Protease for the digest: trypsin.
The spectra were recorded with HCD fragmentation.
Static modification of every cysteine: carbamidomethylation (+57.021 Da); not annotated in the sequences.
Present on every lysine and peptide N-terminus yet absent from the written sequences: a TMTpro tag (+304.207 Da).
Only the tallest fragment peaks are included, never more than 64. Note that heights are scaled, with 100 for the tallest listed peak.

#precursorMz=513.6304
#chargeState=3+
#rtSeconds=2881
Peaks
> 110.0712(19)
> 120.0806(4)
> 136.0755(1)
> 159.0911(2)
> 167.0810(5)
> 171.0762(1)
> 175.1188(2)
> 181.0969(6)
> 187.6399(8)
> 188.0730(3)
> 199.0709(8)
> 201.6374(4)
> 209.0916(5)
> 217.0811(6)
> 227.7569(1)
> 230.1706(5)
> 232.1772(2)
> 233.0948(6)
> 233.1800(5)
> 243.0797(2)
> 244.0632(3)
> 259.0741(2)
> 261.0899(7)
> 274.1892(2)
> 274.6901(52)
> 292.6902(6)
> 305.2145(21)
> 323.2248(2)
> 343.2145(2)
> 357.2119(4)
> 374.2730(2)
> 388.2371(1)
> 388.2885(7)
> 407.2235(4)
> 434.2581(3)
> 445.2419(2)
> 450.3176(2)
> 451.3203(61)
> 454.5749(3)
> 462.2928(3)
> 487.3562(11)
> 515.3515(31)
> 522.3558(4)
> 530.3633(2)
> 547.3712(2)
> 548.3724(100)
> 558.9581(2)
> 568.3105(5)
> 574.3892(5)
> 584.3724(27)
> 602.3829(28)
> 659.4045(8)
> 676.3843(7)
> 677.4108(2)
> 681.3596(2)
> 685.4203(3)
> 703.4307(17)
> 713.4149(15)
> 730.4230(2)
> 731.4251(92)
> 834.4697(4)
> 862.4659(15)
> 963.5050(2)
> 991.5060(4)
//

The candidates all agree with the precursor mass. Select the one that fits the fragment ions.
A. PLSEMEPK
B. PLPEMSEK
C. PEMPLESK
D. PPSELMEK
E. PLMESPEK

A, i.e. PLSEMEPK. Compare the matched b and y ions: 9 for A, 2 for B, 1 for C, 1 for D and 4 for E.

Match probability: 99%
Explained peaks: internal SE-H2O at 199.0709, internal SE at 217.0811, internal EM-CO at 233.0948, internal EM-H2O at 243.0797, internal EM at 261.0899, y2 2+ at 274.6901, cleaved tag at 305.2145, a1 at 374.2730, y1 at 451.3203, a2 at 487.3562, b2 at 515.3515, y2-H2O at 530.3633, y2 at 548.3724, a3 at 574.3892, b3-H2O at 584.3724, b3 at 602.3829, y3-H2O at 659.4045, y3 at 677.4108, a4 at 703.4307, b4-H2O at 713.4149, b4 at 731.4251, a5 at 834.4697, b5 at 862.4659, b6 at 991.5060